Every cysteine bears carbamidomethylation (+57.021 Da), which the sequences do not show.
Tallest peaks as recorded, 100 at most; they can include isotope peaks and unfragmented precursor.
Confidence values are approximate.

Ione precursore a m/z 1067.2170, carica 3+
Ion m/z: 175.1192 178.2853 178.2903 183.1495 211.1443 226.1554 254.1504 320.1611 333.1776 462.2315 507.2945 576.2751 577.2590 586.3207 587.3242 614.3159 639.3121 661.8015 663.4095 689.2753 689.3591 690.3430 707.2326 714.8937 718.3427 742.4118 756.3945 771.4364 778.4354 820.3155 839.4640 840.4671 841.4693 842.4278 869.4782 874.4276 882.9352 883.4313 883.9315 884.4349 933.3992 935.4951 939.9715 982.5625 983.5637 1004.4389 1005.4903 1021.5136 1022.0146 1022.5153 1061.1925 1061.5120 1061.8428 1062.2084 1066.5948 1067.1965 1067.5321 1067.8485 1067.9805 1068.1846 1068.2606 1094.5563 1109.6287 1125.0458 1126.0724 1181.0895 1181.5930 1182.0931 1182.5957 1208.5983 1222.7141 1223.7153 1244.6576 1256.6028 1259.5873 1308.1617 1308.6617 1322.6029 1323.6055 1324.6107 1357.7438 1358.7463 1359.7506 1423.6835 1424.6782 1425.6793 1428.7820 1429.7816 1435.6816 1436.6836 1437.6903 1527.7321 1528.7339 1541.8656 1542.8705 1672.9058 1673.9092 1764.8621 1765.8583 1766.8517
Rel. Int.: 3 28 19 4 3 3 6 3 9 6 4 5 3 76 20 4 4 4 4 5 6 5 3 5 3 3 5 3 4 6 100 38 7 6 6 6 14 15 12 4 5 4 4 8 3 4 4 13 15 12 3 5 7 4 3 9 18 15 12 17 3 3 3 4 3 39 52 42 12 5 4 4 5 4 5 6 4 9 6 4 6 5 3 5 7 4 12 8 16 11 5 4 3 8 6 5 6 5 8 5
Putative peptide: YGVPPELIIDFLALMGDSSDNIPGVPGVGEK
Match confidence: very high, 99%
Calculated mass: 3198.6159 Da; Mass error: +4.2 ppm; Bonds covered: 13 of 30; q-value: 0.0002; Protein match: DNA polymerase I (polA, P00582); Precursor neutral mass: 3198.629 Da; Order taken from the database: Y1-V3, P4-L7, D10-F11, G16-I22, G24-V25, P26-V28, G29-K31
Marked peaks: 254.1504 (internal GVP), 320.1611 (b(3)), 333.1776 (y(3)), 507.2945 (internal PGVPGV), 586.3207 (y(6)), 587.3242 (y(6)+i), 663.4095 (internal PPELII), 742.4118 (y(8)), 756.3945 (b(7)), 839.4640 (y(9)), 840.4671 (y(9)+i), 841.4693 (y(9)+2i), 869.4782 (b(8)), 982.5625 (b(9)), 983.5637 (b(9)+i), 1244.6576 (b(11)), 1357.7438 (b(12)), 1358.7463 (b(12)+i), 1359.7506 (b(12)+2i), 1428.7820 (b(13)), 1429.7816 (b(13)+i), 1527.7321 (y(16)), 1528.7339 (y(16)+i), 1541.8656 (b(14)), 1542.8705 (b(14)+i), 1672.9058 (b(15)), 1673.9092 (b(15)+i)

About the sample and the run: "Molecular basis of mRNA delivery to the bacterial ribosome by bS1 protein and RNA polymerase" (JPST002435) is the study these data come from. Sample from Escherichia coli. The sample: fraction: peptide SEC fraction 6. The digesting enzyme was trypsin. Fragmentation: HCD; instrument: Orbitrap Fusion Lumos.